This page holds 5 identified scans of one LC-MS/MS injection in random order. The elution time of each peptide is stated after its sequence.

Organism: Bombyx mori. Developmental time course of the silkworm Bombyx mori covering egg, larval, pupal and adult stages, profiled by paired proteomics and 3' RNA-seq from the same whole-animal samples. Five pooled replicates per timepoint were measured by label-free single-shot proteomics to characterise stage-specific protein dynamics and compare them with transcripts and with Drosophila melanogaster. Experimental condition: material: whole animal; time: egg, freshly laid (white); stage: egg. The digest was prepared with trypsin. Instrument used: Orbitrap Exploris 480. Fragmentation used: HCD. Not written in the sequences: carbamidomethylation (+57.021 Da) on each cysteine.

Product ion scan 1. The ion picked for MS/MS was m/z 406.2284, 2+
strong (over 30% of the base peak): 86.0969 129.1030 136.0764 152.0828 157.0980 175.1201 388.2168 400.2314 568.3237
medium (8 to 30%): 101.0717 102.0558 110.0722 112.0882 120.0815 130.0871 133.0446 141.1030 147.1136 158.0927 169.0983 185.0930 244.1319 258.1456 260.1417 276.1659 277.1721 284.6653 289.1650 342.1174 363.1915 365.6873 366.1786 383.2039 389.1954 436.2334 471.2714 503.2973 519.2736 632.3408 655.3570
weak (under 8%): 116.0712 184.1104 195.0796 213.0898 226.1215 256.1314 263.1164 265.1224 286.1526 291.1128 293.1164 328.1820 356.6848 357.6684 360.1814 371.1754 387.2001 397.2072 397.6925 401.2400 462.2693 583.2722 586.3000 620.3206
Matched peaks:
175.1201	y1 +R
400.2314	y3 +PQ
471.2714	y4 +A
568.3237	y5 +P
284.6653	y5 2+
655.3570	y6 +S
328.1820	y6 2+
157.0980	b2 +GV
244.1319	b3 +S
158.0927	y1-NH3
286.1526	y2-NH3
383.2039	y3-NH3
226.1215	b3-H2O
129.1030	a2
256.1314	internal SPA
101.0717	imm(Q)
112.0882	imm(R-NH3)
What it could be:
- GVSPAPQR (confidence 0.99)
Elution time: 23.0 minutes

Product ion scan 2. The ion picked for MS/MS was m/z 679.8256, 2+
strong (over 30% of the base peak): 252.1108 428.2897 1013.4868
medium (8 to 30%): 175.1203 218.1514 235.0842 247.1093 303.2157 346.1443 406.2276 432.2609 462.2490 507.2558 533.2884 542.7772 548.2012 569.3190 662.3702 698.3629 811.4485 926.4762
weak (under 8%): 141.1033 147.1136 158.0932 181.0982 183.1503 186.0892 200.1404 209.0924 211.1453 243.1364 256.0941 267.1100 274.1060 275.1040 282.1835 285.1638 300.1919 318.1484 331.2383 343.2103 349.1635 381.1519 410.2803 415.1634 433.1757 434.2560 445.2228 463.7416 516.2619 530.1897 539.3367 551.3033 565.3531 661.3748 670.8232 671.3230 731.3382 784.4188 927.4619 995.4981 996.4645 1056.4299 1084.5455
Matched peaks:
175.1203	y1 +R
303.2157	y2 +K
432.2609	y3 +E
569.3190	y4 +H
698.3629	y5 +E
811.4485	y6 +L
406.2276	y6 2+
926.4762	y7 +D
463.7416	y7 2+
507.2558	y8 2+ +S
1084.5455	y9 +A
542.7772	y9 2+
275.1040	b2 +[Gln->pyro-Glu]-QY
346.1443	b3 +A
433.1757	b4 +S
548.2012	b5 +D
1056.4299	b9
158.0932	y1-NH3
551.3033	y4-H2O
995.4981	y8-H2O
415.1634	b4-H2O
530.1897	b5-H2O
247.1093	a2
318.1484	a3
670.8232	precursor-H2O 2+
243.1364	internal LE
256.0941	internal ASD-H2O
267.1100	internal EH
274.1060	internal ASD
671.3230	precursor-H2O 2+ isotope
What it could be:
- [Gln->pyro-Glu]-QYASDLEHEKR (confidence 0.99)
Elution time: 42.6 minutes

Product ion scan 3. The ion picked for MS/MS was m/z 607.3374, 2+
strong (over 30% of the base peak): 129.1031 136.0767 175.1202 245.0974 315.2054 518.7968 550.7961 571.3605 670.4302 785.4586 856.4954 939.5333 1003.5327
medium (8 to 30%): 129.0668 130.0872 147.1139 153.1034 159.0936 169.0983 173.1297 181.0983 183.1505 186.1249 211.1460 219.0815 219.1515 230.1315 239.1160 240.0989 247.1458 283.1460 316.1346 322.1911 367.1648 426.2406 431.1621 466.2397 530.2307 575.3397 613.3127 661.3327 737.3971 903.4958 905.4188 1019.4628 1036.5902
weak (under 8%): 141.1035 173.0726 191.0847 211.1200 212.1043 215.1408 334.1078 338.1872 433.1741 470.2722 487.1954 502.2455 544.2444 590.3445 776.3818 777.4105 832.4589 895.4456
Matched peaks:
175.1202	y1 +R
571.3605	y5
670.4302	y6 +V
785.4586	y7 +D
856.4954	y8 +A
1003.5327	y9 +M[Oxidation]
550.7961	y10 2+ +P
211.1460	b2 +LP
544.2444	b5 +M[Oxidation]AD
939.5333	y9-CH4SO
1036.5902	y10-CH4SO
518.7968	y10-CH4SO 2+
183.1505	a2
575.3397	precursor-CH4SO 2+
316.1346	internal PM[Oxidation]A
334.1078	internal M[Oxidation]AD
431.1621	internal PM[Oxidation]AD
530.2307	internal PM[Oxidation]ADV
What it could be:
- LPM[Oxidation]ADVPTVVR (confidence 0.99)
Elution time: 75.0 minutes

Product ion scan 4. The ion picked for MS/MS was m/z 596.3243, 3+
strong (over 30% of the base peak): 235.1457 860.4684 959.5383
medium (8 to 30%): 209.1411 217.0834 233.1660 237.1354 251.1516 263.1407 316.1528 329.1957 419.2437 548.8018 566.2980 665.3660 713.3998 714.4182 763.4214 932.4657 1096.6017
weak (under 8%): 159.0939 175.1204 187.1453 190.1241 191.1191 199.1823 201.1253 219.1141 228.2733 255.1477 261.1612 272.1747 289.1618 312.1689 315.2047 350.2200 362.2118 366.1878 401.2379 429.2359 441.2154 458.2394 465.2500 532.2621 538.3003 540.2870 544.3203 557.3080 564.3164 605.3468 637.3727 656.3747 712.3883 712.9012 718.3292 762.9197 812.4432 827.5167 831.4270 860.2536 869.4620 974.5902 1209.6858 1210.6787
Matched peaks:
175.1204	y1 +R
272.1747	y2 +P
329.1957	y3 +G
458.2394	y4 +E
557.3080	y5 +V
656.3747	y6 +V
713.3998	y7 +G
860.4684	y8 +F
959.5383	y9 +V
1096.6017	y10 +H
548.8018	y10 2+
1209.6858	y11 +L
605.3468	y11 2+
712.3883	y13 2+ +DV
762.9197	y14 2+ +T
812.4432	y15 2+ +V
263.1407	b2 +YV
566.2980	b10 2+
665.3660	b12 2+ +VV
255.1477	y2-NH3
312.1689	y3-NH3
441.2154	y4-NH3
540.2870	y5-NH3
235.1457	a2
201.1253	internal VT
209.1411	internal HV-CO
217.0834	internal TD
237.1354	internal HV
251.1516	internal LH
316.1528	internal VTD
350.2200	internal VLH
429.2359	internal TDVL
465.2500	internal DVLH
763.4214	y14 2+ isotope
1210.6787	y11 isotope
What it could be:
- YVTDVLHVFGVVEGPR (confidence 0.99)
Elution time: 110.0 minutes

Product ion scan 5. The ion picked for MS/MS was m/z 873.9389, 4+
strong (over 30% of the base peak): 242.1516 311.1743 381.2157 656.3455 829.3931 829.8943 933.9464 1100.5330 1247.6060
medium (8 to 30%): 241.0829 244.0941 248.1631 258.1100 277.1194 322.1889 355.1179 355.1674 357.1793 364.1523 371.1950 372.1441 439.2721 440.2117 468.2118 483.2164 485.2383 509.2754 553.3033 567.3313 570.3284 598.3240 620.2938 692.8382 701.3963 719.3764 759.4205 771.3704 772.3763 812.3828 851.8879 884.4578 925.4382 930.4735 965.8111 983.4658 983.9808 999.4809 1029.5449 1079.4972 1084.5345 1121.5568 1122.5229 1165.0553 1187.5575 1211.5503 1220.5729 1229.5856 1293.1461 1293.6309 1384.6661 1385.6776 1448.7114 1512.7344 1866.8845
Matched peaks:
381.2157	y3 +FSK
509.2754	y4 +Q
656.3455	y5 +F
771.3704	y6 +D
884.4578	y7 +L
999.4809	y8 +D
1100.5330	y9 +T
1247.6060	y10 +F
1384.6661	y11 +H
692.8382	y11 2+
1512.7344	y12 +Q
1866.8845	y15 +PEQ
933.9464	y15 2+
1165.0553	y19 2+
965.8111	y24 3+
1084.5345	y27 3+ +ENL
242.1516	b2 +LQ
371.1950	b3 +E
485.2383	b4 +N
598.3240	b5 +L
1229.5856	y10-H2O
812.3828	y13-NH3 2+
925.4382	y15-NH3 2+
1220.5729	y20-NH3 2+
468.2118	b4-NH3
570.3284	a5
244.0941	internal EN
258.1100	internal QE
277.1194	internal FE
311.1743	internal PNV
357.1793	internal ENL
364.1523	internal SFE
439.2721	internal PNVK
567.3313	internal PNVKQ
772.3763	y6 isotope
1385.6776	y11 isotope
What it could be:
- LQENLPNVKQSFEVPEQQHFTDLDFQFSK (confidence 0.99)
Elution time: 104.3 minutes